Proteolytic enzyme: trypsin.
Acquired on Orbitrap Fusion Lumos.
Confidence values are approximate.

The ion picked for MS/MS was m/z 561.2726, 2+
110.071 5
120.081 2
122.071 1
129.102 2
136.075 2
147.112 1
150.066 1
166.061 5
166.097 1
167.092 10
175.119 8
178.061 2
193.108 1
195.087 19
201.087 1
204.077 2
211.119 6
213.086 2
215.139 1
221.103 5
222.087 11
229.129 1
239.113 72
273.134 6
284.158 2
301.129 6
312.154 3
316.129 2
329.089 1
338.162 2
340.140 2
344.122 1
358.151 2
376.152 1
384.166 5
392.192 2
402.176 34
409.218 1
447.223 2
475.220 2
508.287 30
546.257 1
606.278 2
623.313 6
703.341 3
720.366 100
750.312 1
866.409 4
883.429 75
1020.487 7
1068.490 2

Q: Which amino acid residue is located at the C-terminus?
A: Arginine, written R.

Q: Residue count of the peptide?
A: It has 9 residues.

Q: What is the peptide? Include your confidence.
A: THYPDVYAR, confident, 99%

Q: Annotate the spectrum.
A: y1 (175.12), y3 (409.22), y4 (508.29), y5 (623.31), y6 (720.37), y7 (883.43), y8 (1020.49), b2 (239.11), b3 (402.18), y2-17 (229.13), y3-17 (392.19), y6-17 (703.34), y7-17 (866.41), b2-18 (221.10), b3-18 (384.17), a2 (211.12), internal-PD (213.09), internal-HY-28 (273.13), internal-HY (301.13), internal-PDV (312.15), internal-YPD (376.15), internal-YPDV (475.22), internal-PDVYA (546.26), imm(H) (110.07), imm(Y) (136.08)

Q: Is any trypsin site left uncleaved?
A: None present.

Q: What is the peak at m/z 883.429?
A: mz=883.429; ion=y7; description=the last 7 residues (YPDVYAR), charge 1+

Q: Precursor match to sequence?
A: The error is +0.4 ppm relative to the theoretical m/z of 561.2724.